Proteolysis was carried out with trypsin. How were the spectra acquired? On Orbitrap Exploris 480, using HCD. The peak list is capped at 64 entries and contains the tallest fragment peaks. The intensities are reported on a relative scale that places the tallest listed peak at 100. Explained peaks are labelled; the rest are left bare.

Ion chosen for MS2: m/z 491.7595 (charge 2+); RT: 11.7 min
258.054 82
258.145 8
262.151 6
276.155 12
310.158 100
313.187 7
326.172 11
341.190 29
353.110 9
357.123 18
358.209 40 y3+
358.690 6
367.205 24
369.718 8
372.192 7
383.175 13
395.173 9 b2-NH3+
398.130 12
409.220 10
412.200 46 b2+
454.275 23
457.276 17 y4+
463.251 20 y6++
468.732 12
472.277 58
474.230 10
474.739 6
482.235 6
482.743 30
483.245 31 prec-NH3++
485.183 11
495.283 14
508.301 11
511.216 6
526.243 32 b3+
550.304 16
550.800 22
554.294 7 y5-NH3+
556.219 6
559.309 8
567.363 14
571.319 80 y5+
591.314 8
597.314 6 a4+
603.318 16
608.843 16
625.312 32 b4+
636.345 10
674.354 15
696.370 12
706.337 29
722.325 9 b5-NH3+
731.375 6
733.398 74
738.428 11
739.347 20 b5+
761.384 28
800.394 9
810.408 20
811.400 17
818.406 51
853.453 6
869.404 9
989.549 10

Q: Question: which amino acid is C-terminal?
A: Lysine (K).

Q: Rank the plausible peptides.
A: GK[Biotin]NVNPK
Posterior probability: 90%

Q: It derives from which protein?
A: Aspartate--tRNA(Asp/Asn) ligase (aspS, A0A7Y4MUL5), residues 88 to 94.

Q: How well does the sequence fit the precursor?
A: Calculated m/z 491.7606 implies an error of -2.2 ppm.